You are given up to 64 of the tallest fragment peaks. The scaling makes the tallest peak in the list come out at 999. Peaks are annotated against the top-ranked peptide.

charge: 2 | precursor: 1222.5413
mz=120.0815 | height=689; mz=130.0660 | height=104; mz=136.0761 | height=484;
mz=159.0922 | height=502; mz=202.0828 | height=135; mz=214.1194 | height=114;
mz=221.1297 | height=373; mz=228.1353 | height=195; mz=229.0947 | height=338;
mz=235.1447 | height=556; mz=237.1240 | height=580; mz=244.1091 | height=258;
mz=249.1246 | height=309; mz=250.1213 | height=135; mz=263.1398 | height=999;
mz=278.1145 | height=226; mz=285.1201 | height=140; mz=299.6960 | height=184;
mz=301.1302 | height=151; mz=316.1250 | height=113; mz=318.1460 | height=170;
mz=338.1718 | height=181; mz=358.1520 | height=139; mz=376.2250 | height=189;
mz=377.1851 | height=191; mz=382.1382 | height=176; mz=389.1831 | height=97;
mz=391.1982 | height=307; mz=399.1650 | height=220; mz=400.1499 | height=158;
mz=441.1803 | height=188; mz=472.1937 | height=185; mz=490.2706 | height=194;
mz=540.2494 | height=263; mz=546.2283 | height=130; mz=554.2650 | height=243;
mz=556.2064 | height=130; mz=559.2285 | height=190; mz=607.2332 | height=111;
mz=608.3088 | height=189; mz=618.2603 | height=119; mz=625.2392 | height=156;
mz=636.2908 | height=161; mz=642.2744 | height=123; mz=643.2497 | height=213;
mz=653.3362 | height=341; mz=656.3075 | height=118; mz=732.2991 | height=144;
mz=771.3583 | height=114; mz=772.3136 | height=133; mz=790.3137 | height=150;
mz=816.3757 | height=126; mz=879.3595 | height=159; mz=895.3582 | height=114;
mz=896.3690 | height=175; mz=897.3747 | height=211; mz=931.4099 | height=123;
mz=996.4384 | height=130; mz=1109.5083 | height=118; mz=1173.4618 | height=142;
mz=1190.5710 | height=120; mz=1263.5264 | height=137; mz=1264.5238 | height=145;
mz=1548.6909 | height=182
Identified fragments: 237.1240 is y2 +FA, 338.1718 is y3 +T, 897.3747 is y8, 996.4384 is y9 +V, 263.1398 is b2 +VY, 376.2250 is b3 +I, 490.2706 is b4 +N, 653.3362 is b5 +Y, 931.4099 is b7 +YD, 1263.5264 is b10 +M(ox)NA, 879.3595 is y8-H2O, 636.2908 is b5-NH3, 235.1447 is a2, 202.0828 is int(NS), 214.1194 is int(NV), 221.1297 is int(TF-CO), 228.1353 is int(IN), 244.1091 is int(GW), 249.1246 is int(TF), 250.1213 is int(NY-CO), 278.1145 is int(NY), 391.1982 is int(YIN), 441.1803 is int(NYY), 554.2650 is int(YINY), 556.2064 is int(NYYD), 120.0815 is immonium F, 136.0761 is immonium Y, 159.0922 is immonium W, 1264.5238 is b10 iso1
Top hit: VYINYYDM(ox)NAANVGWN(deam)NSTFA
Confidence: low
Competing matches: VYINYYDM(ox)NAANVGWNN(deam)STFA (very low); VYINYYDM(ox)N(deam)AANVGWNNSTFA (very low)

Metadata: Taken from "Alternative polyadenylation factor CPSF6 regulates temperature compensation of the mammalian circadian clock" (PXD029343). Material from Homo sapiens was analysed. For digestion, trypsin was used. The spectra come from Q Exactive HF, and fragmentation was by HCD.